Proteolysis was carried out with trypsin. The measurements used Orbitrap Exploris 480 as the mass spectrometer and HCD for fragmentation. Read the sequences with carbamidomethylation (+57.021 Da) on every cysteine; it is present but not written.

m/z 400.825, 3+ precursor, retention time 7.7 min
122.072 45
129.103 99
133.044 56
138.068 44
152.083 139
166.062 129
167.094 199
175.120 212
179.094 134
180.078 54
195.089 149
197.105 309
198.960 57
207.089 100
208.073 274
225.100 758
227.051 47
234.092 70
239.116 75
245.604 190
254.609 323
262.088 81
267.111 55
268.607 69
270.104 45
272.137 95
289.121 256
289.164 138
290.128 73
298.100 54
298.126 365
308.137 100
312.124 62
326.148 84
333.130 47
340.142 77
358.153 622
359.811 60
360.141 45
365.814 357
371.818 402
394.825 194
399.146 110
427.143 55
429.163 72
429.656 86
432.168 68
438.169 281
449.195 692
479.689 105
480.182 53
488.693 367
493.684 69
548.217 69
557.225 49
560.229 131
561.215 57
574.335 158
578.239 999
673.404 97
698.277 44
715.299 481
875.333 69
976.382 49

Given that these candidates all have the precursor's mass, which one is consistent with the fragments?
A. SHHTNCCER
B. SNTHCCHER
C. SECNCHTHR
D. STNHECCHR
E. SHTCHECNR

Option E, SHTCHECNR. How many b and y ions does each candidate match? 5 for A, 2 for B, 2 for C, 2 for D and 14 for E.

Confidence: almost certain, 99%
Labelled peaks: 133.04 imm(C(cam)), 175.12 y1, 197.11 a2, 207.09 b2-H2O, 225.10 b2, 234.09 internal TC-CO, 239.12 internal HT, 262.09 internal TC, 267.11 internal HE, 270.10 internal CH-CO, 272.14 y2-NH3, 289.16 y2, 298.10 internal CH, 308.14 b3-H2O, 312.12 b5++, 326.15 b3, 358.15 y5++, 371.82 y8+++, 394.83 precursor-H2O+++, 399.15 internal HTC, 427.14 internal CHE, 429.16 y6-H2O++, 429.66 y6-NH3++, 432.17 y3-NH3, 438.17 y6++, 449.20 y3, 479.69 y7-H2O++, 480.18 y7-NH3++, 488.69 y7++, 548.22 y8-H2O++, 557.23 y8++, 560.23 y4-H2O, 561.22 y4-NH3, 578.24 y4, 698.28 y5-NH3, 715.30 y5, 875.33 y6, 976.38 y7